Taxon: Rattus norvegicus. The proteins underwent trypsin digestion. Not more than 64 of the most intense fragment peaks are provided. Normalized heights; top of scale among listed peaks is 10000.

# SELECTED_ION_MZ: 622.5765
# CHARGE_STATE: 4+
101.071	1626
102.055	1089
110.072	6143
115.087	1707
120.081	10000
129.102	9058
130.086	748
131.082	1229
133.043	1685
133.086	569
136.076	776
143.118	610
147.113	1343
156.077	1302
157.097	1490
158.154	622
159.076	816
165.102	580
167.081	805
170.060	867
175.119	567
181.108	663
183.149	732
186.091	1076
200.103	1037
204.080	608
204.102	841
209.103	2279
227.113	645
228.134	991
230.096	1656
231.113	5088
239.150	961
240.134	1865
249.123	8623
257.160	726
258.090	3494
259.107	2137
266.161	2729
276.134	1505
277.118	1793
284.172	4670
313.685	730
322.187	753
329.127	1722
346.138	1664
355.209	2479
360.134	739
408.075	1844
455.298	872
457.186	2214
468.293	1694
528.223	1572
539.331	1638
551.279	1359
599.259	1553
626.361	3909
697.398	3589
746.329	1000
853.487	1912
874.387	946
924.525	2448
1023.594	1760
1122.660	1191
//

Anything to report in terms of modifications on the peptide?
Yes, carbamidomethylation on C5.

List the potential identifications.
EFSPC[Carbamidomethyl]AQAAFQKVVAGVASALAHK - very strong

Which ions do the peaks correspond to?
* 101.071 = Q immonium
* 102.055 = a1
* 110.072 = H immonium
* 120.081 = F immonium
* 129.102 = y1-H2O
* 130.086 = y1-NH3
* 131.082 = int(AS-CO)
* 133.043 = C(cam) immonium
* 147.113 = y1
* 157.097 = int(GV)
* 159.076 = int(AS)
* 181.108 = int(AH-CO)
* 200.103 = int(AQ)
* 209.103 = int(AH)
* 228.134 = int(VAG)
* 230.096 = int(PC[Carbamidomethyl]-CO)
* 249.123 = a2
* 257.160 = int(QK)
* 258.090 = int(PC[Carbamidomethyl])
* 259.107 = b2-H2O
* 266.161 = y8(3+)
* 276.134 = int(FQ)
* 277.118 = b2
* 284.172 = y2
* 313.685 = y6(2+)
* 322.187 = int(LAH)
* 329.127 = int(PC[Carbamidomethyl]A)
* 346.138 = b3-H2O
* 355.209 = y3
* 360.134 = int(C[Carbamidomethyl]AQ)
* 455.298 = int(QKVV)
* 457.186 = int(PC[Carbamidomethyl]AQ)
* 468.293 = y4
* 528.223 = int(PC[Carbamidomethyl]AQA)
* 539.331 = y5
* 599.259 = int(PC[Carbamidomethyl]AQAA)
* 626.361 = y6
* 697.398 = y7
* 853.487 = y9
* 924.525 = y10
* 1023.594 = y11
* 1122.660 = y12

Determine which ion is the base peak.
For m/z 120.081, the assignment is F immonium: the immonium ion of phenylalanine.

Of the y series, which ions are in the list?
y1, y2, y3, y4, y5, y6, y7, y8, y9, y10, y11 and y12.

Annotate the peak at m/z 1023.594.
It is y11 at m/z 1023.594: the last 11 residues (VAGVASALAHK), charge 1+.